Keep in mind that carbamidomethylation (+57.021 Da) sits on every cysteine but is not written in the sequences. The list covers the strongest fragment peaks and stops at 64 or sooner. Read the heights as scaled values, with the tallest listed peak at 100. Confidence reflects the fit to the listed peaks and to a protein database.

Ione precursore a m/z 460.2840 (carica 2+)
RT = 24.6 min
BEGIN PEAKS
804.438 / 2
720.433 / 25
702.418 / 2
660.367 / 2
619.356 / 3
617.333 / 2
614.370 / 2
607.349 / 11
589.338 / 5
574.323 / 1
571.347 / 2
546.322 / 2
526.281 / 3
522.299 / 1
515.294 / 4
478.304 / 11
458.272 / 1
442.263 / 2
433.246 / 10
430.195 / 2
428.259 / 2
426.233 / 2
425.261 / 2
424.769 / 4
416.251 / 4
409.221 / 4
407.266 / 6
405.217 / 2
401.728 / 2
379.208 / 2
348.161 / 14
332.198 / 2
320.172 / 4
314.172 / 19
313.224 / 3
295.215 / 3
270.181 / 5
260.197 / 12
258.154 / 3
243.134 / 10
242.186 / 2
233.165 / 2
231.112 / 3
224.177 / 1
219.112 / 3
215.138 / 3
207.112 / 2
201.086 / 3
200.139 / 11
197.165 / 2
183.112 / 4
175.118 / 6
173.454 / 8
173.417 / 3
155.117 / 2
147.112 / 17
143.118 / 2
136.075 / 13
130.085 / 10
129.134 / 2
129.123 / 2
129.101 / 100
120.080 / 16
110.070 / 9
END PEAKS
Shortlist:
#1 AKLEAFIK (high, 99%)
Monoisotopic mass: 918.5539 Da | Precursor mass error: -0.4 ppm | Bonds covered: 7 of 7 | Neutral mass: 918.553 Da
Peak annotations:
  147.112 y1
  260.197 y2
  407.266 y3
  478.304 y4
  607.349 y5
  720.433 y6
  424.769 y7++
  200.139 b2
  313.224 b3
  442.263 b4
  660.367 b6
  129.101 y1-H2O
  130.085 y1-NH3
  242.186 y2-H2O
  589.338 y5-H2O
  702.418 y6-H2O
  416.251 y7-NH3++
  183.112 b2-NH3
  295.215 b3-H2O
  314.172 int. LEA
  332.198 int. AFI
  120.080 immonium F

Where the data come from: The sample material stems from Fusobacterium nucleatum subsp. nucleatum ATCC 23726. The peptides come from proteins digested with trypsin. Recorded with HCD fragmentation (instrument: Orbitrap Fusion).